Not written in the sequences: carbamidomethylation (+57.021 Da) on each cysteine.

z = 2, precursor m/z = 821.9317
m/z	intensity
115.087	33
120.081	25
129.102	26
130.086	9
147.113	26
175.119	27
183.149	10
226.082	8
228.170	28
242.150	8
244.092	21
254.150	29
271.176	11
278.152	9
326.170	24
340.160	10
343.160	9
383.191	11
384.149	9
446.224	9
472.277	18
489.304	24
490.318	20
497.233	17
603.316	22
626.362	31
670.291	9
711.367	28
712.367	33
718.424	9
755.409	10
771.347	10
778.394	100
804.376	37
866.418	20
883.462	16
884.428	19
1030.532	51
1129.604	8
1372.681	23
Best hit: LR(cit)ENVFQEHQTLK (confident)
Modified residues: citrullination on R2; Calculated monoisotopic mass: 1641.8475 Da; Error: +0.8 ppm; Intensity explained: 41%; Source protein: Src substrate cortactin (CTTN, Q14247); Species: Homo sapiens; Neutral mass: 1641.849 Da
Annotation: imm. F = 120.081 | y1-H2O = 129.102 | y1-NH3 = 130.086 | y1 = 147.113 | b2-NH3 = 254.150 | b2 = 271.176 | int. ENV = 343.160 | b3-NH3 = 383.191 | y4-NH3 = 472.277 | y4 = 489.304 | b4-NH3 = 497.233 | y5 = 626.362 | y6 = 755.409 | y7 = 883.462 | y8 = 1030.532 | y9 = 1129.604 | y11 = 1372.681

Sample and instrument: Origin (species): Homo sapiens. Digest: trypsin. Frag. method: HCD.